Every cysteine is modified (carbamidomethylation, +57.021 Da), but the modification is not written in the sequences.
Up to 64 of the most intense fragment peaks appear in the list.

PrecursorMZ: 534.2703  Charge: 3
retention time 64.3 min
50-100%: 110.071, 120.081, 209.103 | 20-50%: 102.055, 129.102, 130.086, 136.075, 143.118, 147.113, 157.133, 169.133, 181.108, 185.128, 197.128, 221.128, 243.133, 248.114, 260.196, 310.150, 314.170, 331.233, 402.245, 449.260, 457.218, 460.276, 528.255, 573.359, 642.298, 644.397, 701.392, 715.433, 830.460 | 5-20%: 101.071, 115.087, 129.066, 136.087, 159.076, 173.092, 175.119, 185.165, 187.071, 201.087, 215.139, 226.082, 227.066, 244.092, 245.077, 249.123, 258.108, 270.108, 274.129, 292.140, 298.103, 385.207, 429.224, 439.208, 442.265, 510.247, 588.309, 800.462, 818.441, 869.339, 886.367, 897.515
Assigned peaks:
147.113,y(1)
260.196,y(2)
331.233,y(3)
460.276,y(4)
573.359,y(5)
644.397,y(6)
715.433,y(7)
830.460,y(8)
209.103,b(2)
310.150,b(3)
457.218,b(4)
528.255,b(5)
642.298,b(6)
886.367,b(8)
129.102,y(1)-H2O
130.086,y(1)-NH3
442.265,y(4)-H2O
292.140,b(3)-H2O
439.208,b(4)-H2O
510.247,b(5)-H2O
869.339,b(8)-NH3
181.108,a(2)
429.224,a(4)
157.133,AL-CO internal
159.076,DA-CO internal
173.092,AT internal
185.128,AL internal
187.071,DA internal
201.087,EA internal
215.139,LE-CO internal
221.128,TF-CO internal
226.082,NE-H2O internal
227.066,ED-H2O internal
243.133,LE internal
244.092,NE internal
245.077,ED internal
249.123,TF internal
258.108,DAA internal
314.170,ALE internal
385.207,AALE internal
102.055,Imm-E
110.071,Imm-H
120.081,Imm-F
Hits:
* HATFANEDAALEALK - 0.99
Modified residues: none | Calculated monoisotopic mass: 1599.7893 Da | Intensity explained: 76% | Cleavages seen: 13 of 14 | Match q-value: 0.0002 | Precursor neutral mass: 1599.789 Da
Probable second peptide in the scan: GIPVIADGGIR [z=2] - y(1) 175.119, y(4) 402.245, y(6) 588.309, y(7) 701.392, y(8) 800.462, y(9) 897.515

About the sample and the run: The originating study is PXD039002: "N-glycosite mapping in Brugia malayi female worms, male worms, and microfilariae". The sample was sourced from Brugia malayi. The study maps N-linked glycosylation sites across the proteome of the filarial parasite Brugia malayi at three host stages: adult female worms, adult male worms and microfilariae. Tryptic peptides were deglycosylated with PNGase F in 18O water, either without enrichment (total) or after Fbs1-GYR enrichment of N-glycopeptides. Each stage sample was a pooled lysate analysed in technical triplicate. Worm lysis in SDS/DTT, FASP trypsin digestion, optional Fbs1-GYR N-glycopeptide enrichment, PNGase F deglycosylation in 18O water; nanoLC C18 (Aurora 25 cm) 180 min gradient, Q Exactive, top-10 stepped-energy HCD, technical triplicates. The enzyme used for digestion was trypsin. Run on Q Exactive, fragmented with HCD.